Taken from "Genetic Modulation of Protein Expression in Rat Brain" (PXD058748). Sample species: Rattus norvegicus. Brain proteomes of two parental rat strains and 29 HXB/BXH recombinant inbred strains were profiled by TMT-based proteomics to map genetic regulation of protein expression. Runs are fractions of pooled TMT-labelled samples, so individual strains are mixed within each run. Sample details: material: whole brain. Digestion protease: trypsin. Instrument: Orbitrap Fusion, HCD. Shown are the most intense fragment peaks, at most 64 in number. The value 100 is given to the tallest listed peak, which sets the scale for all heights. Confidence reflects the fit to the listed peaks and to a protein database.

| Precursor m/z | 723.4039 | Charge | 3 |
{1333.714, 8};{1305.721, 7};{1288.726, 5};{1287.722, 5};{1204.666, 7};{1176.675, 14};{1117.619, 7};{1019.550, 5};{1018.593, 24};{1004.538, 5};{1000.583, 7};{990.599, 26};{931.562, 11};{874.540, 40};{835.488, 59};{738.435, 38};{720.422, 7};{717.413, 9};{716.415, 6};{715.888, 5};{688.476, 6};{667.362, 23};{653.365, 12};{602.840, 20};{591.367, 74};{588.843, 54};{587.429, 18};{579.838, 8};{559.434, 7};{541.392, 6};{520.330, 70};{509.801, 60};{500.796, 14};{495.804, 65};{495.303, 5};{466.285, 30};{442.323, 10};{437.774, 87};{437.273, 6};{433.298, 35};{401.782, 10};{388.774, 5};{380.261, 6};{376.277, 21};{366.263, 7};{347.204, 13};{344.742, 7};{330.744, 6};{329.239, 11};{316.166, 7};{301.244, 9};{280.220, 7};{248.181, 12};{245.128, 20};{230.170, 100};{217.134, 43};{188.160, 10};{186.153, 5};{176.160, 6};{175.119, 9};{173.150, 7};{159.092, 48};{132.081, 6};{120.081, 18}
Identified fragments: 376.28 (y1), 433.30 (y2), 520.33 (y3), 591.37 (y4), 738.44 (y5), 835.49 (y6), 587.43 (b1), 688.48 (b2), 344.74 (b2^2), 380.26 (b3^2), 874.54 (b4), 437.77 (b4^2), 931.56 (b5), 466.29 (b5^2), 1018.59 (b6), 509.80 (b6^2), 1204.67 (b7), 602.84 (b7^2), 1333.71 (b8), 667.36 (b8^2), 715.89 (b9^2), 720.42 (y5-18), 1000.58 (b6-18), 500.80 (b6-18^2), 559.43 (a1), 990.60 (a6), 1176.68 (a7), 1305.72 (a8), 217.13 (int(PF-28)), 245.13 (int(PF)), 316.17 (int(PFA)), 120.08 (F immonium), 159.09 (W immonium), 230.17 (tag ion)
Assignment: [+229.1629]-K[+229.1629]TADGSWEPFASGK[+229.1629]
Estimated confidence: 99%
Elemental formula: C90[13C]12H157N20[15N]3O28 | Calculated mass: 2167.1882 Da | Error: +0.8 ppm | Bonds covered: 13 of 13 | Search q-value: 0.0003 | Source protein: Transthyretin (Ttr, P02767) | Taxon: Rattus norvegicus | Order not fixed by the main ion series: none